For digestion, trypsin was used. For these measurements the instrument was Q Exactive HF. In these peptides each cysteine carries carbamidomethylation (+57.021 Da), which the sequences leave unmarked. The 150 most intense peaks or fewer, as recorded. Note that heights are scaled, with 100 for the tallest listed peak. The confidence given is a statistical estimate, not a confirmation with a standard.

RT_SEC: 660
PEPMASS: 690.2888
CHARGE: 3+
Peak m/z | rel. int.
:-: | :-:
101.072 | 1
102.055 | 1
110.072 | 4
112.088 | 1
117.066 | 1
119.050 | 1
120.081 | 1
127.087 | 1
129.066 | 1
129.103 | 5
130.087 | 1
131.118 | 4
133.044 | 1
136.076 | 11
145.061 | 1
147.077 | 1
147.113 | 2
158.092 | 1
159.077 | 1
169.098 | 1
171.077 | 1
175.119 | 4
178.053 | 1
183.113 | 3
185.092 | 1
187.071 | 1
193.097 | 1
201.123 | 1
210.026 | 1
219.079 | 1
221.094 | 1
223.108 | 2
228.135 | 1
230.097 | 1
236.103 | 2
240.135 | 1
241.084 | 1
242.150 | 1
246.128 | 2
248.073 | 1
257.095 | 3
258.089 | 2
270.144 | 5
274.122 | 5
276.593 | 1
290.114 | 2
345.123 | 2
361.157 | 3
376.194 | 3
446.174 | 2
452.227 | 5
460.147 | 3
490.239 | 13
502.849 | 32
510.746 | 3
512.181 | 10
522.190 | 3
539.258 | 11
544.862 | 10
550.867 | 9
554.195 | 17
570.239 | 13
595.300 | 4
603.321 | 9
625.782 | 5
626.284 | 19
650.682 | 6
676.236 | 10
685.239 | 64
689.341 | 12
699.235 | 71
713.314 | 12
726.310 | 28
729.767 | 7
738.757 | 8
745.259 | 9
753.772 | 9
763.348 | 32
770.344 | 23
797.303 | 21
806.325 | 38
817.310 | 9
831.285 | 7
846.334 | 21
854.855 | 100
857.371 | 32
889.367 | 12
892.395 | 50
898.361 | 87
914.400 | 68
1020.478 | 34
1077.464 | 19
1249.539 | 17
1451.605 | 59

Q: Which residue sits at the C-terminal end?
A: Arginine (R)

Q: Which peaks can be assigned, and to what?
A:
| m/z | ion |
|---|---|
| 102.055 | imm. E |
| 112.088 | imm. R-17 |
| 133.044 | imm. C(cam) |
| 158.092 | y1-17 |
| 175.119 | y1 |
| 185.092 | internal-SP |
| 228.135 | internal-IN |
| 230.097 | internal-PC-28 |
| 246.128 | a2 |
| 258.089 | internal-PC |
| 274.122 | b2 |
| 345.123 | internal-CSP |
| 361.157 | b3 |
| 376.194 | y3 |
| 460.147 | internal-PCSD |
| 490.239 | y4 |
| 510.746 | y8^2+ |
| 570.239 | y14^3+ |
| 603.321 | y5 |
| 726.310 | y12^2+ |
| 763.348 | y6 |
| 806.325 | y13^2+ |
| 846.334 | y14-17^2+ |
| 854.855 | y14^2+ |
| 889.367 | y15-18^2+ |
| 892.395 | y7 |
| 898.361 | y15^2+ |
| 1020.478 | y8 |
| 1249.539 | y10 |
| 1451.605 | y12 |

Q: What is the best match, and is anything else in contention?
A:
- LCSPCSDNDKECINSNR	confident